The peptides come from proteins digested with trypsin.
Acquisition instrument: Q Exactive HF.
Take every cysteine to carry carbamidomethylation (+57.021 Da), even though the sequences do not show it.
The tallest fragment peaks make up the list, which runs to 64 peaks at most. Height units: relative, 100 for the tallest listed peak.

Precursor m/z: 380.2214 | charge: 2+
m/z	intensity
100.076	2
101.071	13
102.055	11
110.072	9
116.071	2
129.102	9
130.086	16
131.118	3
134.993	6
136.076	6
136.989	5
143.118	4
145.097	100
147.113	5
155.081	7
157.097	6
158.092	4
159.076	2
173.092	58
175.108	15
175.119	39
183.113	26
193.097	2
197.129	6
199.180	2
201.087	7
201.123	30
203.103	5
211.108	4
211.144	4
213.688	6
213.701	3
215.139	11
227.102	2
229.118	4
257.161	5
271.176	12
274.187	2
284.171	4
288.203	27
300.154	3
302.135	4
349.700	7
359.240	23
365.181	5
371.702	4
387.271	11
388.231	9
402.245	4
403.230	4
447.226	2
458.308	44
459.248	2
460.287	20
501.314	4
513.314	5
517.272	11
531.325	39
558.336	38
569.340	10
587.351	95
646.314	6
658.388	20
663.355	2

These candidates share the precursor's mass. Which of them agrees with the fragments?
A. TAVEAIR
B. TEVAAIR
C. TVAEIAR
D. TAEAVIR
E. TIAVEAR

D
The number of matched b and y ions is 6 for A, 4 for B, 4 for C, 8 for D and 3 for E.

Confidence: 0.99
Peak assignments:
m/z 175.119: y(1)
m/z 288.203: y(2)
m/z 387.271: y(3)
m/z 458.308: y(4)
m/z 587.351: y(5)
m/z 658.388: y(6)
m/z 173.092: b(2)
m/z 302.135: b(3)
m/z 158.092: y(1)-17
m/z 271.176: y(2)-17
m/z 569.340: y(5)-18
m/z 155.081: b(2)-18
m/z 145.097: a(2)
m/z 201.087: internal-AE
m/z 300.154: internal-EAV
m/z 102.055: E immonium